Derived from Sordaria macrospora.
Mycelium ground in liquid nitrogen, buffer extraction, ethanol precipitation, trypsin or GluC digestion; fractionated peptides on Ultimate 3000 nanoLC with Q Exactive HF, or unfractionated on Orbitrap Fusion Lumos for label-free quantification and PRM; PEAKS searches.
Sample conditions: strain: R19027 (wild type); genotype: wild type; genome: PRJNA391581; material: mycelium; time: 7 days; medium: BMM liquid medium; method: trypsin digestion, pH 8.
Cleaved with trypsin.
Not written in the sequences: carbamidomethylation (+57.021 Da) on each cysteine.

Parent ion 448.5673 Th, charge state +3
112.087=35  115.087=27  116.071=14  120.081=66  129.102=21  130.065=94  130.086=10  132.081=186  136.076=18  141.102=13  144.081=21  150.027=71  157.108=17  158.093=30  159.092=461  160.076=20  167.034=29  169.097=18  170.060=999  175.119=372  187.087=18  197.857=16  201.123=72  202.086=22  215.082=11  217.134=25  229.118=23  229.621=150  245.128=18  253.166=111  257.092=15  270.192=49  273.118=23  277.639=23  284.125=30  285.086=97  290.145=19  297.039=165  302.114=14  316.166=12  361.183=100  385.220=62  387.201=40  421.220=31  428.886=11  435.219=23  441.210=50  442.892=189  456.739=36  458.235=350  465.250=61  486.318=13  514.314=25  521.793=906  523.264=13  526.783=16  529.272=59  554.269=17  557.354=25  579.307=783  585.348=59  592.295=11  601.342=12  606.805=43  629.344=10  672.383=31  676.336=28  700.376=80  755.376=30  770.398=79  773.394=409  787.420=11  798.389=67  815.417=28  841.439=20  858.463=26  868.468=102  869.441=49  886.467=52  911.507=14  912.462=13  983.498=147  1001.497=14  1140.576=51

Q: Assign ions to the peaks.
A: 175.12 is y1 +R | 290.15 is y2 +D | 361.18 is y3 +A | 458.24 is y4 +P | 229.62 is y4++ | 529.27 is y5 +A | 676.34 is y6 +F | 773.39 is y7 +P | 387.20 is y7++ | 465.25 is y8++ +R | 521.79 is y9++ +I | 579.31 is y10++ +D | 302.11 is b2 +WD | 815.42 is b6 | 157.11 is y1-H2O | 158.09 is y1-NH3 | 273.12 is y2-NH3 | 441.21 is y4-NH3 | 755.38 is y7-H2O | 912.46 is y8-NH3 | 456.74 is y8-NH3++ | 1140.58 is y10-NH3 | 554.27 is b4-NH3 | 277.64 is b4-NH3++ | 798.39 is b6-NH3 | 435.22 is b7-NH3++ | 787.42 is a6 | 442.89 is p-NH3+++ | 141.10 is int. AP-CO | 169.10 is int. AP | 201.12 is int. DI-CO | 217.13 is int. PF-CO | 229.12 is int. DI | 245.13 is int. PF | 270.19 is int. IR | 284.13 is int. PAD | 316.17 is int. PFA | 385.22 is int. DIR | 514.31 is int. IRPF | 112.09 is imm. R-NH3 | 120.08 is imm. F | 159.09 is imm. W

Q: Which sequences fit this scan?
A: WDIRPFAPADR
Confidence: firm

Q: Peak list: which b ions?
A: b2 and b6.

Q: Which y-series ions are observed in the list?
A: y1, y2, y3, y4, y5, y6, y7, y8, y9 and y10.

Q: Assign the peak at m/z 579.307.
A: m/z 579.307 is assigned as y10++, that is, the last 10 residues (DIRPFAPADR), charge 2+.